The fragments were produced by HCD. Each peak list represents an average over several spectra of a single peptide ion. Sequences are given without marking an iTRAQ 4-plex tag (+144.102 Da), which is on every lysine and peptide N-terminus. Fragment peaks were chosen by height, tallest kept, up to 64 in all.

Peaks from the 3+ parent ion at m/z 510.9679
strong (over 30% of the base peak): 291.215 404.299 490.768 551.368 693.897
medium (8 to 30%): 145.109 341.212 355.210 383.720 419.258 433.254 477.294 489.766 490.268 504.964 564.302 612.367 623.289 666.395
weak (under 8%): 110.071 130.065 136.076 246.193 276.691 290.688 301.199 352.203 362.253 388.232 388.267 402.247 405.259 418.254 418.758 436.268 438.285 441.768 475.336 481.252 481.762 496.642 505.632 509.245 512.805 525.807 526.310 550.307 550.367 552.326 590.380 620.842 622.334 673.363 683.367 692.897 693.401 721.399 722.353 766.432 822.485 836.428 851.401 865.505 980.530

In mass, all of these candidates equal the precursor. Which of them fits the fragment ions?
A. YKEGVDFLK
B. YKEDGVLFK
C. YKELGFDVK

Answer: A
b and y ions matched to peaks: 16 for A, 10 for B and 6 for C.

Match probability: 0.99
Assignments:
136.076: imm Y
145.109: tag ion
290.688: b2++
291.215: y1
355.210: b3++
383.720: b4++
402.247: internal KE
404.299: y2
433.254: b5++
481.762: b6-H2O++
490.768: b6++
504.964: parent-H2O+++
551.368: y3
564.302: b7++
612.367: y8++
620.842: b8++
666.395: y4
766.432: b4
822.485: y6
865.505: b5
980.530: b6